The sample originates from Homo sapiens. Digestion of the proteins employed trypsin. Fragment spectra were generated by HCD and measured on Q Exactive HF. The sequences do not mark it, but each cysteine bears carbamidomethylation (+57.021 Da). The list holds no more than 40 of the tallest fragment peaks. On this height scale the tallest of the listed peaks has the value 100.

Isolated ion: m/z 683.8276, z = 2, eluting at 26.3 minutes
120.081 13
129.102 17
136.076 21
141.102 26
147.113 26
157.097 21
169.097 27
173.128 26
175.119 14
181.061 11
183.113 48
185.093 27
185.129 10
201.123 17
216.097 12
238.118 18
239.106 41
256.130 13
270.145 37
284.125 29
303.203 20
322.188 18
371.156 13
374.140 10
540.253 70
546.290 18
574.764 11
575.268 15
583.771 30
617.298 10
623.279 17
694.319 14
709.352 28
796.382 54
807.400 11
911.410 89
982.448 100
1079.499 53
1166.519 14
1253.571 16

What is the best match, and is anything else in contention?
LSSPADSYNEGVK
Match confidence: 0.99

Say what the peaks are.
129.10 (y1-H2O) | 136.08 (immonium Y) | 141.10 (internal PA-CO) | 147.11 (y1) | 157.10 (internal GV) | 169.10 (internal PA) | 173.13 (a2) | 183.11 (b2-H2O) | 185.09 (internal SP) | 201.12 (b2) | 238.12 (internal SPA-H2O) | 256.13 (internal SPA) | 270.15 (b3-H2O) | 284.13 (internal PAD) | 303.20 (y3) | 371.16 (internal SPAD) | 540.25 (y10^2) | 546.29 (y5) | 574.76 (y11-H2O^2) | 575.27 (y11-H2O^2+i) | 583.77 (y11^2) | 709.35 (y6) | 796.38 (y7) | 911.41 (y8) | 982.45 (y9) | 1079.50 (y10) | 1253.57 (y12)

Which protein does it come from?
Focal adhesion kinase 1 (PTK2, Q05397), residues 891 to 903.

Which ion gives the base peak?
The ion y9 gives the peak at m/z 982.448; it corresponds to the last 9 residues (ADSYNEGVK), charge 1+.

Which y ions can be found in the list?
y1, y3, y5, y6, y7, y8, y9, y10, y11 and y12.